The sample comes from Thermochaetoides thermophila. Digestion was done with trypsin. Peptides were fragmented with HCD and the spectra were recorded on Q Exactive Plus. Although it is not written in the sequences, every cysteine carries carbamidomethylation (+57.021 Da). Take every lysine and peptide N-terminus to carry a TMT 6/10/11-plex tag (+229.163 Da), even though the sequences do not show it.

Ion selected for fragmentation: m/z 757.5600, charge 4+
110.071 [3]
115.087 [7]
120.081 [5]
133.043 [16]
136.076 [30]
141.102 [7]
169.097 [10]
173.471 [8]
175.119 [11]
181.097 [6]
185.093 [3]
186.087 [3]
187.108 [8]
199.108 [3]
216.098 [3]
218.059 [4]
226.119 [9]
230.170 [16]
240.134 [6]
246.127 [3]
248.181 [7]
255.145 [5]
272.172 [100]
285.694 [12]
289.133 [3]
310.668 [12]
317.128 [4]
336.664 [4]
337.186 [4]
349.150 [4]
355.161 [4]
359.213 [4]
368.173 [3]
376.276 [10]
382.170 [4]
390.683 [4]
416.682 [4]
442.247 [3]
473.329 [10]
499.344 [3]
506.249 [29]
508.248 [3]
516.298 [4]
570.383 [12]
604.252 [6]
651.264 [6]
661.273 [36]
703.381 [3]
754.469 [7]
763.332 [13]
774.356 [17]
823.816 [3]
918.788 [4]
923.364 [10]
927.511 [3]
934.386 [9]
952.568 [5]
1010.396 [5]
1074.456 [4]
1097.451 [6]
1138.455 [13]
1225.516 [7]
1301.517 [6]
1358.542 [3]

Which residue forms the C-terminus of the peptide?
Arginine (R)

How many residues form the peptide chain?
It has 24 residues.

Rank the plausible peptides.
EM[+15.9949]PCCSQYGQCGVGAYCLGGCDPR
Confidence in the match: 99%

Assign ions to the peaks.
272.172: y2; 661.273: y6; 136.076: immonium Y; 506.249: b2; 774.356: y7; 133.043: immonium C(cam); 230.170: whole tag; 763.332: b4; 1138.455: b7; 175.119: y1; 923.364: b5; 934.386: y8; 1225.516: y11; 604.252: y5; 1301.517: b8; 1097.451: y9; 1010.396: b6; 255.145: y2-NH3; 1074.456: b7-CH4SO; 317.128: internal CGV; 218.059: internal CG; 359.213: b1; 349.150: internal QYG; 186.087: internal GQ; 216.098: internal SQ; 442.247: b2-CH4SO; 1358.542: b9

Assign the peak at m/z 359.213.
The ion observed at m/z 359.213 is b1. It represents the first residue (E), charge 1+.